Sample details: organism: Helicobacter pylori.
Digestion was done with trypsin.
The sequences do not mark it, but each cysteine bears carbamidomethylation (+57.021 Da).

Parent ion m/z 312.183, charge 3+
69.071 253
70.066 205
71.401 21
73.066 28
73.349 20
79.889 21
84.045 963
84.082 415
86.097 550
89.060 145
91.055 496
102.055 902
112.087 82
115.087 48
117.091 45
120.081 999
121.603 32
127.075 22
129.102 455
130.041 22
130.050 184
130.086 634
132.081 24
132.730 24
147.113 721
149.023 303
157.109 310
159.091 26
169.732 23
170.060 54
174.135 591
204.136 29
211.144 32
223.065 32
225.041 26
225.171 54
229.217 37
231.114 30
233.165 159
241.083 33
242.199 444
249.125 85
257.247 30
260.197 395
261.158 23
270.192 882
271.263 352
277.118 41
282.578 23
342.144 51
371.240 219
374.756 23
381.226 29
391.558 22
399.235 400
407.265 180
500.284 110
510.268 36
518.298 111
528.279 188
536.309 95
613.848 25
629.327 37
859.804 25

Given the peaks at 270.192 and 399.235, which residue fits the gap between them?
The residue matching the gap of 129.043 is glutamate (E), residue mass 129.043.

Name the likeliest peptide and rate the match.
{"RIEEFLK": 0.99}

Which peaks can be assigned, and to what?
E-H2O immonium: 84.045
K-NH3 immonium: 84.082
L/I immonium: 86.097
E immonium: 102.055
R-NH3 immonium: 112.087
F immonium: 120.081
y1-H2O: 129.102
y1-NH3: 130.086
y1: 147.113
y3²⁺: 204.136
internal FL-CO: 233.165
a2: 242.199
internal EF-CO: 249.125
y2: 260.197
internal FL: 261.158
b2: 270.192
internal EF: 277.118
a3: 371.240
b3-H2O: 381.226
b3: 399.235
y3: 407.265
a4: 500.284
b4-H2O: 510.268
y4-H2O: 518.298
b4: 528.279
y4: 536.309

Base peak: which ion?
You are looking at F immonium at m/z 120.081, which corresponds to the immonium ion of phenylalanine.

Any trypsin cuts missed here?
1, located after R1.

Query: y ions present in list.
y1, y2, y3 and y4.

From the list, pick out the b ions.
b2, b3 and b4.